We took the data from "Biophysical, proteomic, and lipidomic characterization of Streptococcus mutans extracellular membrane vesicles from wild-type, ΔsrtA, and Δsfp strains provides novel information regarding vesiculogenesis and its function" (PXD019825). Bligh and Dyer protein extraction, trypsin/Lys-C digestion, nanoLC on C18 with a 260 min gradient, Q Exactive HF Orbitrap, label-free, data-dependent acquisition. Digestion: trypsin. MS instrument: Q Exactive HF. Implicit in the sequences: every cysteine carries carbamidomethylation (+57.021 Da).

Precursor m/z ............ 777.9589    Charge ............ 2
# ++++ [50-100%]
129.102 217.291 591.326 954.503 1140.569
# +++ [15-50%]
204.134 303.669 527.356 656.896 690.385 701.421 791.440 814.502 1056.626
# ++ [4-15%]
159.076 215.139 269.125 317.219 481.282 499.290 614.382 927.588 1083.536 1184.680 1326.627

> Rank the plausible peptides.
EIKQEIISSPLIGK
Confidence: 0.99

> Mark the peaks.
- y1-H2O, 129.102
- y2, 204.134
- a2, 215.139
- y3, 317.219
- b4-H2O, 481.282
- b4, 499.290
- y5, 527.356
- y6, 614.382
- y12²⁺, 656.896
- y7, 701.421
- y8, 814.502
- y9, 927.588
- y10, 1056.626
- y11, 1184.680
Likely interfering peptide: GATGEGEYTVPFTAR/2 at m/z 778.37, with y5 591.326, y7 791.440, y8 954.503, y10 1140.569, y12 1326.627